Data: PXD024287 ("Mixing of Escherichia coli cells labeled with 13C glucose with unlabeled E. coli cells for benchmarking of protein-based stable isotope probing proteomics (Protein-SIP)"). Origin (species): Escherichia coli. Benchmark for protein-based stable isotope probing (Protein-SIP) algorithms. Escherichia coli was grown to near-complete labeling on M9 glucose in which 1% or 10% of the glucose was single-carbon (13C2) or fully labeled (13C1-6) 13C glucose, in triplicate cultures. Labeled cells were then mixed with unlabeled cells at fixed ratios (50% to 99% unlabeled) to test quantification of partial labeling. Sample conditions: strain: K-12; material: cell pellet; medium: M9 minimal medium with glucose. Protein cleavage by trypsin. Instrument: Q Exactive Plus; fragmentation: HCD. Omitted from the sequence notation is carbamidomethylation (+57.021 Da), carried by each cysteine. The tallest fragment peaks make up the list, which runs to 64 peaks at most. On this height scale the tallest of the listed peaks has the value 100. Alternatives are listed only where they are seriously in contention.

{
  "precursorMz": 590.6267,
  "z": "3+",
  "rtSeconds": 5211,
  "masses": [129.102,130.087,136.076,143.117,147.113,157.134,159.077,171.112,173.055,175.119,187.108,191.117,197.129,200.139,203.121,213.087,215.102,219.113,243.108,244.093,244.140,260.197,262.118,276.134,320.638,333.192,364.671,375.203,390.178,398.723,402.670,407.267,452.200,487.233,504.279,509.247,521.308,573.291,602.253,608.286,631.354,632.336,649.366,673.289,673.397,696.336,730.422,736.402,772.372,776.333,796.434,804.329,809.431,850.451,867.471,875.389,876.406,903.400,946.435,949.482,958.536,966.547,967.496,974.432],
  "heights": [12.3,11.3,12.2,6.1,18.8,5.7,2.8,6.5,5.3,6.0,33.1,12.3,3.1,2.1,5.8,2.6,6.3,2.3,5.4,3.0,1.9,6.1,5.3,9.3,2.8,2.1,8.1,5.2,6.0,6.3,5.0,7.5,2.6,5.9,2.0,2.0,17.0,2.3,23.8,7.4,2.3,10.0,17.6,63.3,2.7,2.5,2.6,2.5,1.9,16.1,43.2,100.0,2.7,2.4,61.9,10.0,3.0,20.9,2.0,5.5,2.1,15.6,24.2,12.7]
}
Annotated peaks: 147.113 -> y1 +K | 260.197 -> y2 +I | 407.267 -> y3 +F | 521.308 -> y4 +N | 649.366 -> y5 +Q | 796.434 -> y6 +F | 398.723 -> y6 2+ | 867.471 -> y7 +A | 966.547 -> y8 +V | 244.140 -> b2 +SR | 602.253 -> b5 +QDD | 673.289 -> b6 +A | 804.329 -> b7 +M | 402.670 -> b7 2+ | 903.400 -> b8 +V | 452.200 -> b8 2+ | 974.432 -> b9 +A | 129.102 -> y1-H2O | 130.087 -> y1-NH3 | 504.279 -> y4-NH3 | 632.336 -> y5-NH3 | 850.451 -> y7-NH3 | 776.333 -> a7 | 946.435 -> a9 | 143.117 -> int. VA-CO | 171.112 -> int. VA | 191.117 -> int. AF-CO | 219.113 -> int. AF | 243.108 -> int. QN | 244.093 -> int. QD | 262.118 -> int. NF | 276.134 -> int. FQ | 375.203 -> int. NFI | 390.178 -> int. FQN
Matches:
#1 SRQDDAMVAFQNFIK | 0.99
Calculated mass: 1768.8567 Da
Bond coverage: 11 of 14
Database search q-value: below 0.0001
Source protein: Cell division coordinator CpoB (cpoB, P45955)
Protein positions: 157-171
Measured neutral mass: 1768.858 Da